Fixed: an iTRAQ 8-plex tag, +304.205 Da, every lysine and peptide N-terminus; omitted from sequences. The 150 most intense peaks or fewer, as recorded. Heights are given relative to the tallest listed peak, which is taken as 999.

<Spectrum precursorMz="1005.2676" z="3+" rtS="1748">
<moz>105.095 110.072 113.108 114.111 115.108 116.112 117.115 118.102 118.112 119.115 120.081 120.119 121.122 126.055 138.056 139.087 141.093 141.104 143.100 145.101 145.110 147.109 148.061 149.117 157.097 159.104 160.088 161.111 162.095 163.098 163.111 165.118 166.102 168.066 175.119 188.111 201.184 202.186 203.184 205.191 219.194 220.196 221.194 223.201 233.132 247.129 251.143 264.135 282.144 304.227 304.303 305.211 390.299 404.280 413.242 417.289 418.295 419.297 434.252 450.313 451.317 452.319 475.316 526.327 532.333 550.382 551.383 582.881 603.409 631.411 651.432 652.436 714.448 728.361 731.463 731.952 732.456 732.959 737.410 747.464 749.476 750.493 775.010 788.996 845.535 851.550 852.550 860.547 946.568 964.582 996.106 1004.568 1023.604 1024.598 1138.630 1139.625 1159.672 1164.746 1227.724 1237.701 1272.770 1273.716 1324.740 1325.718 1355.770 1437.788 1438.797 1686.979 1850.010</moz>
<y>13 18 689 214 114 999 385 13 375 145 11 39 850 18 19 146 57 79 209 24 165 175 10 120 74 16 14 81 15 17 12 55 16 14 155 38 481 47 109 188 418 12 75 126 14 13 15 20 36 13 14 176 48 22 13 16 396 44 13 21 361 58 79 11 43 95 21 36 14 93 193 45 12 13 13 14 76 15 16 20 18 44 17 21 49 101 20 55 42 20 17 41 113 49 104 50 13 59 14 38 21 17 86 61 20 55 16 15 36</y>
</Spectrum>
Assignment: IGGVTKPTTIISVDGDTVTVK
Conf.: very strong
Elemental formula: C113[13C]21H233N32[15N]3O41
Intensity explained: 63%
Bonds covered: 16 of 20
Neutral mass: 3012.781 Da
Order not shown by the fragments: P7-I10, G15-D16
What each peak is: 451.317 is y1, 550.382 is y2, 651.432 is y3, 750.493 is y4, 851.550 is y5, 1023.604 is y7, 1138.630 is y8, 1237.701 is y9, 1324.740 is y10, 1437.788 is y11, 1850.010 is y15, 418.295 is b1, 475.316 is b2, 532.333 is b3, 631.411 is b4, 732.456 is b5, 1164.746 is b6, 582.881 is b6^2, 788.996 is b10^2, 845.535 is b11^2, 996.106 is b14^2, 714.448 is b5-H2O, 1273.716 is b20-NH3^2, 390.299 is a1, 603.409 is a4, 305.211 is whole tag, 113.108 is reporter ion, 114.111 is reporter ion, 115.108 is reporter ion, 116.112 is reporter ion, 117.115 is reporter ion, 118.102 is reporter ion, 118.112 is reporter ion, 119.115 is reporter ion, 120.119 is reporter ion, 121.122 is reporter ion, 419.297 is b1 isotope, 452.319 is y1 isotope, 551.383 is y2 isotope, 652.436 is y3 isotope, 852.550 is y5 isotope, 1139.625 is y8 isotope, 1438.797 is y11 isotope

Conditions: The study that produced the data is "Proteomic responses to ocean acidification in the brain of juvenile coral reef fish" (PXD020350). Source species: Acanthochromis polyacanthus. Experimental condition: material: whole brain; time: juvenile, 5 weeks old; extract: protein, tryptic peptides, SCX fractionated; mixed channels: control and elevated CO2 (short-term, long-term, inter-generational) for sensitive and tolerant parental phenotypes. Protein cleavage by trypsin. Mass spectrometer used: Q Exactive HF.